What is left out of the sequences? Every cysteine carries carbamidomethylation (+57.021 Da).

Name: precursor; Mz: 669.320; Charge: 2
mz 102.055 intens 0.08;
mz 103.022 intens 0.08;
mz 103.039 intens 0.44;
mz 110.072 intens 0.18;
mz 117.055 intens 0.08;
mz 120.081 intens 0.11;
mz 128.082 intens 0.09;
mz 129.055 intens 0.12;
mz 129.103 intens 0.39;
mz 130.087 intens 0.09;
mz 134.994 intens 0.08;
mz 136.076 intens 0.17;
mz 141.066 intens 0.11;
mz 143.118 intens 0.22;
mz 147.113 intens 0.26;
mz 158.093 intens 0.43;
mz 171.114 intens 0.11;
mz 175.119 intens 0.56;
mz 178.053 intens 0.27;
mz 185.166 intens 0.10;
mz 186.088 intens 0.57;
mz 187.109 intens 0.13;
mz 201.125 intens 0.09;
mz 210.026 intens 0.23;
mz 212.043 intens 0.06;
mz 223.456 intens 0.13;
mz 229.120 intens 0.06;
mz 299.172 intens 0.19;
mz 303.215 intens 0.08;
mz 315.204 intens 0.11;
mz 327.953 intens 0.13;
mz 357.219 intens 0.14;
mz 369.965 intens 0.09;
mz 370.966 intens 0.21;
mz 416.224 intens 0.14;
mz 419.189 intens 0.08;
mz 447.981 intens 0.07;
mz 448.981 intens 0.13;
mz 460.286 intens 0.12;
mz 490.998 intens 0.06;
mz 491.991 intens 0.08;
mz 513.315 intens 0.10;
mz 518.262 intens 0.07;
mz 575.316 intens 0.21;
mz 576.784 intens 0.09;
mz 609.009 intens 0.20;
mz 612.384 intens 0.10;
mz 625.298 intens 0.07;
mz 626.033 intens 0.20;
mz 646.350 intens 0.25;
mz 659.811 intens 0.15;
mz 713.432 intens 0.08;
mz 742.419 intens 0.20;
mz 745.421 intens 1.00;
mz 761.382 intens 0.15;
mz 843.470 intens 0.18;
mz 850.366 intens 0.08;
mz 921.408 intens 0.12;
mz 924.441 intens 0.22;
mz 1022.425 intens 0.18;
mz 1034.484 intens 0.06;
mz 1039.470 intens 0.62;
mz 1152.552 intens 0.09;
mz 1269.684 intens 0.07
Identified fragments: 175.12 [y1+ +R], 419.19 [y3+ +DE], 518.26 [y4+ +V], 646.35 [y5+ +K], 761.38 [y6+ +D], 924.44 [y7+ +Y], 1039.47 [y8+ +D], 1152.55 [y9+ +I], 576.78 [y9++], 186.09 [b2+ +NA], 299.17 [b3+ +I], 1034.48 [b9+], 158.09 [a2+], 102.06 [E immonium], 136.08 [Y immonium]
Leading candidate: NAIDYDKVDER
Confidence: 99%
Modifications: none; Formula: C56H88N16O22; Theoretical neutral mass: 1336.6259 Da; Share of listed intensity explained: 32%; Source protein: tRNA ligase (TRL1, P09880); Taxon: Saccharomyces cerevisiae; Neutral mass: 1336.625 Da; Order taken from the database: N1-A2

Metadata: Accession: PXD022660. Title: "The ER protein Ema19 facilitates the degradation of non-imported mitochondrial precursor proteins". Species listed for the study: Chlamydomonas reinhardtii and Saccharomyces cerevisiae. The sample: material: cell lysate; medium: full medium with 2% glucose; extract: GFP-Trap co-immunoprecipitation, on-bead tryptic digest. The proteins had been digested by trypsin. Instrument: Q Exactive HF. Note that fragments of known charge are reported as if singly charged.